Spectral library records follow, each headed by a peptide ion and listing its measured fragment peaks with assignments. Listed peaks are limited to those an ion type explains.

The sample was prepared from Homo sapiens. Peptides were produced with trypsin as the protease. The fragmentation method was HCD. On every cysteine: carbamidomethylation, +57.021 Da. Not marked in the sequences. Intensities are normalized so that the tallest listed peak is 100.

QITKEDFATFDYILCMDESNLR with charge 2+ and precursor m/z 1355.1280
moz=175.118 | h=14 | annotation=y1
moz=214.154 | h=12 | annotation=a2
moz=230.149 | h=19 | annotation=TK internal
moz=242.149 | h=9 | annotation=b2
moz=343.199 | h=8 | annotation=b3
moz=489.275 | h=13 | annotation=y4
moz=583.309 | h=12 | annotation=b5-NH3
moz=600.335 | h=8 | annotation=b5
moz=618.318 | h=34 | annotation=y5
moz=697.349 | h=8 | annotation=b6-H2O
moz=698.336 | h=17 | annotation=b6-NH3
moz=715.357 | h=13 | annotation=b6
moz=733.339 | h=11 | annotation=y6
moz=845.406 | h=7 | annotation=b7-NH3
moz=864.388 | h=13 | annotation=y7
moz=916.442 | h=9 | annotation=b8-NH3
moz=933.465 | h=8 | annotation=b8
moz=1024.416 | h=32 | annotation=y8
moz=1137.503 | h=36 | annotation=y9
moz=1234.570 | h=9 | annotation=y20++
moz=1235.063 | h=17 | annotation=y20++ isotope
moz=1250.583 | h=13 | annotation=y10
moz=1279.597 | h=12 | annotation=b11-NH3
moz=1296.600 | h=9 | annotation=b11
moz=1346.140 | h=27 | annotation=parent-H2O++
moz=1346.608 | h=100 | annotation=parent-NH3++
moz=1413.651 | h=30 | annotation=y11
moz=1528.674 | h=19 | annotation=y12
moz=1675.749 | h=13 | annotation=y13
moz=1676.748 | h=19 | annotation=y13 isotope
moz=1776.777 | h=20 | annotation=y14
moz=1777.791 | h=24 | annotation=y14 isotope
moz=1847.838 | h=14 | annotation=y15
moz=2109.905 | h=8 | annotation=y17
Confidence: 99%

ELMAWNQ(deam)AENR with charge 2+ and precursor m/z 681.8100
moz=159.092 | h=12 | annotation=immonium W
moz=175.119 | h=6 | annotation=y1
moz=215.140 | h=30 | annotation=a2
moz=225.123 | h=6 | annotation=b2-H2O
moz=243.134 | h=58 | annotation=b2
moz=289.163 | h=14 | annotation=y2
moz=356.164 | h=48 | annotation=b3-H2O
moz=374.176 | h=22 | annotation=b3
moz=418.205 | h=11 | annotation=y3
moz=427.202 | h=29 | annotation=b4-H2O
moz=445.211 | h=16 | annotation=b4
moz=459.709 | h=15 | annotation=y7++
moz=489.243 | h=25 | annotation=y4
moz=560.744 | h=26 | annotation=y9++
moz=613.284 | h=13 | annotation=b5-H2O
moz=618.287 | h=23 | annotation=y5
moz=673.304 | h=10 | annotation=parent-NH3++
moz=732.327 | h=89 | annotation=y6
moz=918.407 | h=100 | annotation=y7
moz=989.448 | h=67 | annotation=y8
moz=1120.479 | h=32 | annotation=y9
Confidence: 98%